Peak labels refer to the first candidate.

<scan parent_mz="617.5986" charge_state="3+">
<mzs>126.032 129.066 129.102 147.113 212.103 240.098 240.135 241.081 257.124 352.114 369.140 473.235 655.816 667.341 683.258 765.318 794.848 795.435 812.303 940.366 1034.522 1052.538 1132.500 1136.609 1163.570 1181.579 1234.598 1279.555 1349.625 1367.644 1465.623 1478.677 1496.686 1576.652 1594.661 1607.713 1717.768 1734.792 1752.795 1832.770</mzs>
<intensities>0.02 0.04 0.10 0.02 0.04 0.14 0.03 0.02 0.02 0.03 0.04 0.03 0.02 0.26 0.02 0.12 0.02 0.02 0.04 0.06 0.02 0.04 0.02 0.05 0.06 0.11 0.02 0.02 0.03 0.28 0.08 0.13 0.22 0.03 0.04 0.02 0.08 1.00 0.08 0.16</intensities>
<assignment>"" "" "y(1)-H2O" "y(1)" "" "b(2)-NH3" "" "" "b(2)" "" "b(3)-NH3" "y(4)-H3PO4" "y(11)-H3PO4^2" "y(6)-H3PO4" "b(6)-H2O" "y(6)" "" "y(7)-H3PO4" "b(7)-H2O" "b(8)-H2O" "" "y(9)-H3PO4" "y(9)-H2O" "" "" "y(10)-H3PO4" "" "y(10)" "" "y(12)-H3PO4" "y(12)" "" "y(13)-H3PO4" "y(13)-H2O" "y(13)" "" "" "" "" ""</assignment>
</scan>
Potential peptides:
1. QQEGEEEQKPPS[+79.9663]QEK, high
Mods: phosphorylation on S12 | Molecular formula: C72H116N21O34P | Monoisotopic mass: 1849.7731 Da | Matched intensity: 48% | Cleavages seen: 5 of 14 | Source protein: CSD domain-containing protein (A0A913XFC3) | Residues: 255-269 | Taxon: Exaiptasia diaphana | Measured neutral mass: 1849.774 Da

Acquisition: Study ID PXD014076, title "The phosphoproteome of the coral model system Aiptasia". The sample was sourced from Exaiptasia diaphana. Urea lysis, FASP trypsin/Lys-C digestion, high pH reversed-phase fractionation, TiO2 phosphopeptide enrichment, nanoLC on C18 with Q Exactive HF (DDA) or Orbitrap Fusion Lumos (DIA). Sample details: material: whole anemones; extract: TiO2 phosphopeptide enrichment after high pH fractionation. Enzymatic digestion was performed using trypsin. The software merged each recognised isotope cluster into one peak at charge 1.